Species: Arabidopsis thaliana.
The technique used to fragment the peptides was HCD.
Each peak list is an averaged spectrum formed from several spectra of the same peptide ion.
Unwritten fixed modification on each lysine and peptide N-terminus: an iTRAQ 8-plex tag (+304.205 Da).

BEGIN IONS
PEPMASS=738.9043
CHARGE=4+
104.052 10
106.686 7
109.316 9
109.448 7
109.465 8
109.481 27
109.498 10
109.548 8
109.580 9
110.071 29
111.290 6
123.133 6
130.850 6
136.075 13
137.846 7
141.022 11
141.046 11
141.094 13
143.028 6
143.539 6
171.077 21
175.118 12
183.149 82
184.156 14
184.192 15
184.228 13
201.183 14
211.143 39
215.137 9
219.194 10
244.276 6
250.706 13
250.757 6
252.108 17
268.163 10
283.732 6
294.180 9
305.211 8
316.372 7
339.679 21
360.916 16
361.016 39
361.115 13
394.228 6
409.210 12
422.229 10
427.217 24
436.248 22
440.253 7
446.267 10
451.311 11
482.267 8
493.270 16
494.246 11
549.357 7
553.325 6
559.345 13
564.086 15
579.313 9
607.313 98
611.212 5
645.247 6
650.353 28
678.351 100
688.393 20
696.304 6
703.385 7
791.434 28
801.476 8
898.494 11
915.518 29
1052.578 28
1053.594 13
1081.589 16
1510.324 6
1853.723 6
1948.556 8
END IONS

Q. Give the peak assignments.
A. 104.052 [imm M], 110.071 [imm H], 175.118 [y1], 268.163 [int PLG], 305.211 [intact tag], 427.217 [int PLTD], 436.248 [b1], 440.253 [int PLGTA], 446.267 [y4], 493.270 [b2], 553.325 [int PLGTAI], 559.345 [y5], 579.313 [y16^3], 607.313 [b3], 650.353 [a4], 678.351 [b4], 688.393 [y6], 791.434 [b5], 801.476 [y7], 898.494 [y8-17], 915.518 [y8], 1052.578 [y9], 1053.594 [y9 M+1], 1081.589 [y20^2]

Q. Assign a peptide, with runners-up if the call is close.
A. MGNALPLTDMPLGTAIHNIEITLGR (99%)

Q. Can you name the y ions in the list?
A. y1, y4, y5, y6, y7, y8, y9, y16 and y20.

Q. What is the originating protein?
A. Large ribosomal subunit protein uL2cz/uL2cy (rpl2-A, P56791), residues 124 to 148.